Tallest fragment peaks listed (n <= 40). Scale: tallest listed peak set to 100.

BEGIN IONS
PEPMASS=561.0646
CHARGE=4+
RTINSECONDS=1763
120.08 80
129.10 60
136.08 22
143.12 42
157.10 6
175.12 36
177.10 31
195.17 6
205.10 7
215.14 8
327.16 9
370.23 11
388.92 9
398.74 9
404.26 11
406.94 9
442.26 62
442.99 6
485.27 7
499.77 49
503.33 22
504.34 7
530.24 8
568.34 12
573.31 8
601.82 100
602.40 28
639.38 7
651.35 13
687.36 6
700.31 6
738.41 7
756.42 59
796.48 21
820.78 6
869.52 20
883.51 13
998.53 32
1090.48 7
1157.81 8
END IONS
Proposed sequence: STIKPATGIAVGFN(+0.98)SGHVVTKR (confidence 99%)
Modified residues: deamidation on N14
Molecular formula: C99H165N29O30
Explained intensity: 81%
Bonds covered: 13 of 21
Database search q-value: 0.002
Protein: 60S ribosomal protein L36 (PF3D7_1109900, Q8I713)
Protein positions: 5-26
Organism: Plasmodium falciparum
Observed mass: 2240.229 Da
Order taken from the database: S1-G8, T20-K21
Explained peaks: 120.08 imm(F) | 129.10 int. VG-CO | 157.10 int. VG | 175.12 y1 | 177.10 int. GF-CO | 205.10 int. GF | 215.14 int. TI | 327.16 int. PATG | 370.23 y6²⁺ | 398.74 y7²⁺ | 404.26 y3 | 442.26 y8²⁺ | 499.77 y9²⁺ | 503.33 y4 | 573.31 y10²⁺ | 601.82 y11²⁺ | 602.40 y5 | 651.35 y12²⁺ | 738.41 b8-H2O | 756.42 b8 | 796.48 y7 | 869.52 b9 | 883.51 y8 | 998.53 y9

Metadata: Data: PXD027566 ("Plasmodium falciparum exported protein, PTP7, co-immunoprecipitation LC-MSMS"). The analysed material came from Plasmodium falciparum 3D7. Experimental condition: material: infected red blood cells, mid-trophozoite stage; genotype: PTP7-GFP endogenous tag; treatment: GFP-Trap pull-down of PTP7-GFP; time: mid-trophozoite stage; medium: RPMI 1640 with human serum and AlbuMAX II, human red blood cells; extract: co-immunoprecipitation eluate (GFP-Trap). The enzyme used for digestion was trypsin. Instrument = Q Exactive HF.